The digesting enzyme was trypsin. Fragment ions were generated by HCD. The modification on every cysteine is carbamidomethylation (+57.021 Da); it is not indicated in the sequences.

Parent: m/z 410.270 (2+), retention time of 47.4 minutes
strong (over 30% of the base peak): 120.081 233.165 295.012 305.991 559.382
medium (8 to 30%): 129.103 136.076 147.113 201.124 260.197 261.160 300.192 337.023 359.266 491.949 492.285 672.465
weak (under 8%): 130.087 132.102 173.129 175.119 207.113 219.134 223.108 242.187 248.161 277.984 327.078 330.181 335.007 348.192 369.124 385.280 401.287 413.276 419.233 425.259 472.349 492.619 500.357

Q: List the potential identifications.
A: FISLVLK
Assignment confidence: very strong
Could also be: -

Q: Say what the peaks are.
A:
147.11  y1
260.20  y2
359.27  y3
472.35  y4
559.38  y5
672.47  y6
261.16  b2
348.19  b3
129.10  y1-H2O
130.09  y1-NH3
242.19  y2-H2O
330.18  b3-H2O
233.17  a2
173.13  int(IS-CO)
201.12  int(IS)
300.19  int(SLV)
413.28  int(ISLV)
120.08  immonium F

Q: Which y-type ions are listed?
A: y1, y2, y3, y4, y5 and y6.

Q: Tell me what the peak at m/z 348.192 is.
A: The ion b3 accounts for m/z 348.192: the first 3 residues (FIS), charge 1+.

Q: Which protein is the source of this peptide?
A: Serine/threonine-protein phosphatase 6 regulatory subunit 2 (PPP6R2, O75170), residues 149 to 155; the same sequence is also encoded elsewhere (other genes: 1).

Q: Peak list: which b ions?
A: b2 and b3.